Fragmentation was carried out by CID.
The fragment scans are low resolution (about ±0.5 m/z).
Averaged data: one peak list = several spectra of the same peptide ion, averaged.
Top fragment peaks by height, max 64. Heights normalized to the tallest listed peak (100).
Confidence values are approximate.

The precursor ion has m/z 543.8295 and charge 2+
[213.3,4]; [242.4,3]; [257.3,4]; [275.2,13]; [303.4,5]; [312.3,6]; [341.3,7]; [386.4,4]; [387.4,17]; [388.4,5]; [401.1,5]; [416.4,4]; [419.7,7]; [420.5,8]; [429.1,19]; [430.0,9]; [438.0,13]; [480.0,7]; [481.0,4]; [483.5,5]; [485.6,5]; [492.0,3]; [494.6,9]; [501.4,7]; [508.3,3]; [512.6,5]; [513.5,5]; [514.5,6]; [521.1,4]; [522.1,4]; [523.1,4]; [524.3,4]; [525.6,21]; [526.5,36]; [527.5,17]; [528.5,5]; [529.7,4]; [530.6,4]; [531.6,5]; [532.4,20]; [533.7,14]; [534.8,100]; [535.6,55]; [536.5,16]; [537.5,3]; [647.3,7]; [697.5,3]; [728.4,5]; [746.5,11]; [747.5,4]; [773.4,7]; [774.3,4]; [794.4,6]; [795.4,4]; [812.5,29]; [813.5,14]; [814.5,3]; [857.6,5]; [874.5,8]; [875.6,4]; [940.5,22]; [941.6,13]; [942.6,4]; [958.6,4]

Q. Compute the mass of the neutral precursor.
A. Mass (neutral) 1085.644 Da, computed as (m/z − 1.00728) × 2.

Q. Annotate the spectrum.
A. 275.2 y2; 532.4 y4; 647.3 y5; 746.5 y6; 874.5 y7; 438.0 y7++; 494.6 y8++; 213.3 b2; 341.3 b3; 812.5 b7; 940.5 b8; 728.4 y6-H2O; 794.4 b7-H2O; 534.8 p-H2O++; 747.5 y6 13C; 813.5 b7 13C; 875.6 y7 13C; 941.6 b8 13C

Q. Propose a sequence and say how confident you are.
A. VLQVDKEKK
Reliability: 0.99

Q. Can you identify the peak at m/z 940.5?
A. The ion observed at m/z 940.5 is b8. It represents the first 8 residues (VLQVDKEK), charge 1+.

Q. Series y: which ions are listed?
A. y2, y4, y5, y6, y7 and y8.